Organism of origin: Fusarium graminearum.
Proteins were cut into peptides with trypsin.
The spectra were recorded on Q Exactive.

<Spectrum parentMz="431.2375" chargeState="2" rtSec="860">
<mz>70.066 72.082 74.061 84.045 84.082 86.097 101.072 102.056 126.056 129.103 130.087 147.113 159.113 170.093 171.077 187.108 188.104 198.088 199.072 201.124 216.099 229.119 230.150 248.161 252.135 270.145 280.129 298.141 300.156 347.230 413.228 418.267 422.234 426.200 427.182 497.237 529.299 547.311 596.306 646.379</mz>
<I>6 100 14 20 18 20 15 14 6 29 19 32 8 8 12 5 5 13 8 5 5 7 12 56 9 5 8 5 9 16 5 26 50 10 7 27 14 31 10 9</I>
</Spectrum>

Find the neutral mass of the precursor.
First m/z − 1.00728, then × 2: 860.460 Da.

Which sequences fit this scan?
QSVEAVTK
ID confidence: 0.99

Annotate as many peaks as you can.
ion	m/z
imm. V	72.082
imm. T	74.061
imm. E-H2O	84.045
imm. K-NH3	84.082
a1	101.072
imm. E	102.056
y1-H2O	129.103
y1-NH3	130.087
y1	147.113
int SV-CO	159.113
int SV	187.108
a2	188.104
b2-H2O	198.088
b2-NH3	199.072
y4-NH3²⁺	201.124
b2	216.099
int VE	229.119
y2-H2O	230.150
y2	248.161
b3-NH3	298.141
int VEA	300.156
y3	347.230
y4	418.267
parent-H2O²⁺	422.234
b4-H2O	426.200
b4-NH3	427.182
b5-H2O	497.237
y5-H2O	529.299
y5	547.311
b6-H2O	596.306
y6	646.379

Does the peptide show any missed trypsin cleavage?
Zero.